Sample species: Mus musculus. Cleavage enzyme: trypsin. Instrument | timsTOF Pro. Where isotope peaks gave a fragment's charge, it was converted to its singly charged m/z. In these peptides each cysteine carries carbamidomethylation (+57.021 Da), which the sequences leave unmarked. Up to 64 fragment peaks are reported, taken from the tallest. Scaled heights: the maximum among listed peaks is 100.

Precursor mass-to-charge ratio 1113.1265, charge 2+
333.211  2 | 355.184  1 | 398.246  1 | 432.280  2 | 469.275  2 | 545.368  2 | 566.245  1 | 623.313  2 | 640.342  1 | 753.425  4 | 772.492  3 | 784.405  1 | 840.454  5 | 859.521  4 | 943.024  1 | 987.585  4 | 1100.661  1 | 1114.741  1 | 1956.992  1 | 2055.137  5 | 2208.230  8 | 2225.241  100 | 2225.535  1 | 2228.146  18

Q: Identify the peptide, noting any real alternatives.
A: AVGIQGNLSGDLLQSGGLLVVSK (high)

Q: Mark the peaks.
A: 333.211 is y3 | 432.280 is y4 | 469.275 is b5 | 545.368 is y5 | 623.313 is b7-NH3 | 640.342 is b7 | 753.425 is b8 | 772.492 is y8 | 840.454 is b9 | 859.521 is y9 | 943.024 is y19^2+ | 987.585 is y10 | 1100.661 is y11 | 2055.137 is y21 | 2225.241 is precursor